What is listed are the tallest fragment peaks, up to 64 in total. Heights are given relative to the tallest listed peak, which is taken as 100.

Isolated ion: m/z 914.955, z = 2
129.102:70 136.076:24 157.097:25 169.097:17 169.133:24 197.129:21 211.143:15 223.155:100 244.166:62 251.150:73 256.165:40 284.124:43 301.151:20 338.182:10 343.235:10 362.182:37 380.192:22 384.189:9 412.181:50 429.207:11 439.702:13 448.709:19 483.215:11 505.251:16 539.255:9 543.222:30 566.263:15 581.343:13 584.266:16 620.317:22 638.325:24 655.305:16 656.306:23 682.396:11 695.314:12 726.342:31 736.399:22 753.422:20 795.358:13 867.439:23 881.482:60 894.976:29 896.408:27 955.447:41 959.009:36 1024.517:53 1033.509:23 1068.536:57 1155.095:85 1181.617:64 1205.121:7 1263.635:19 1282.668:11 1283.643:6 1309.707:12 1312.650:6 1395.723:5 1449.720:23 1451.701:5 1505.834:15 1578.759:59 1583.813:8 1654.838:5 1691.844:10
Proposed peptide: HIEWESVLTNTAGCLR (90%)
Mods: none
Backbone bonds with an ion: 6 of 15
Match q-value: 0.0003
Order taken from the database: S6-N10, T11-R16
Peaks accounted for: 620.317 y6+; 1263.635 y12+; 1449.720 y13+; 1578.759 y14+; 1691.844 y15+; 251.150 b2+; 380.192 b3+; 695.314 b5+; 362.182 b3-H2O+; 223.155 a2+

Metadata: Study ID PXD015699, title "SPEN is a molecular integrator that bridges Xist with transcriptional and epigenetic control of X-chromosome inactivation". Sample species: Mus musculus. Sample conditions: material: nuclear extract; extract: GFP-trap immunoprecipitate. The protease here was trypsin. Instrument: Q Exactive HF-X (fragmentation by HCD).